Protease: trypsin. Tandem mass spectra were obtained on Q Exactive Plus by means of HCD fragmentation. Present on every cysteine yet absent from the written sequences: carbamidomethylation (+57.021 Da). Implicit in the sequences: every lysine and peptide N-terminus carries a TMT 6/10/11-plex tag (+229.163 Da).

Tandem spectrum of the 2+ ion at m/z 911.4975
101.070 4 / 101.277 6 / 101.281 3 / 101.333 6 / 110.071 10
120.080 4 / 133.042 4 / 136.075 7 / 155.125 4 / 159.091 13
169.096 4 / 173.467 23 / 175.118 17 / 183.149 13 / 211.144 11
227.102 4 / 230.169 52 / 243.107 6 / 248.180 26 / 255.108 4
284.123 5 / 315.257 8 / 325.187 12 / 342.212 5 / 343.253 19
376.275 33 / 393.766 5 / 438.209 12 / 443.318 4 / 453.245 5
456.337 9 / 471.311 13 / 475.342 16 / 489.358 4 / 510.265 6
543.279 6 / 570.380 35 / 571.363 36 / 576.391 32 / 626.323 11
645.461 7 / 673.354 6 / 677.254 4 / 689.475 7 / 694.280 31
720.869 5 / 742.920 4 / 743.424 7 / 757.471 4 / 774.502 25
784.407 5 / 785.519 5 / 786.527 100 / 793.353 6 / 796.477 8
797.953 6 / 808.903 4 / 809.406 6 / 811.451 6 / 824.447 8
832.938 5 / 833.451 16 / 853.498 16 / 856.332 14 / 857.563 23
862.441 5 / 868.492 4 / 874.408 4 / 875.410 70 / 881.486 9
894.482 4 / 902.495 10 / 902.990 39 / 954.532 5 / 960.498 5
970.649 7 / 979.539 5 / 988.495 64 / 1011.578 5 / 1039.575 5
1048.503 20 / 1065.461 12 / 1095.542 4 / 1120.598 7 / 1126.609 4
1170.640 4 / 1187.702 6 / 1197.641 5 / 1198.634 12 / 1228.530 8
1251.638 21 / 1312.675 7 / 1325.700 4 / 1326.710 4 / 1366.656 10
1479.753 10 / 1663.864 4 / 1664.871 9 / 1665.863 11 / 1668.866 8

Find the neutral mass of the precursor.
1820.980 Da, obtained as 2 × (m/z − 1.00728).

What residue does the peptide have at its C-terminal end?
Arginine, symbol R.

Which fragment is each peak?
tag ion = 230.169; p-NH3++ = 902.990; b3 = 571.363; y4 = 774.502; y8 = 1251.638; b7 = 1048.503; b1 = 343.253; y1 = 175.118; y8++ = 626.323; y9 = 1366.656; y10 = 1479.753; p-H2O++ = 902.495; b2 = 456.337; b10++ = 824.447; a1 = 315.257; y3 = 645.461; y7 = 1120.598; b5 = 862.441; imm C(cam) = 133.042; y4-NH3 = 757.471

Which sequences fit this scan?
1) LLDMCADELKR (99%)